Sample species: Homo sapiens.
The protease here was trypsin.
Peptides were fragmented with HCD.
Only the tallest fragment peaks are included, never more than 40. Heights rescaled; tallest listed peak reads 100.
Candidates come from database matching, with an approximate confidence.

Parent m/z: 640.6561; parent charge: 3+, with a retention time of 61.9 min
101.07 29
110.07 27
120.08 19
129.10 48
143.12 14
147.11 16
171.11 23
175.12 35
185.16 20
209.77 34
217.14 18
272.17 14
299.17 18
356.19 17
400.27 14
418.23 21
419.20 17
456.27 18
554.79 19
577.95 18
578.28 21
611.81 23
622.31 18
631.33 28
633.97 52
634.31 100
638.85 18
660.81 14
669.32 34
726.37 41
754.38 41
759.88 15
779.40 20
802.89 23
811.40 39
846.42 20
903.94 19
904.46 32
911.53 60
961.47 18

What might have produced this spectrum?
LGQNGLDNGFAM(+15.99)FHKVR (confidence 99%)

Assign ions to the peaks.
754.38 = y(13)^2; 811.40 = y(14)^2; 175.12 = y(1); 669.32 = y(11)^2; 101.07 = imm. Q; 110.07 = imm. H; 802.89 = y(14)-NH3^2; 611.81 = y(10)^2; 171.11 = b(2); 779.40 = y(14)-CH4SO^2; 554.79 = y(9)^2; 120.08 = imm. F; 903.94 = y(16)^2; 299.17 = b(3); 660.81 = y(11)-NH3^2; 143.12 = a(2)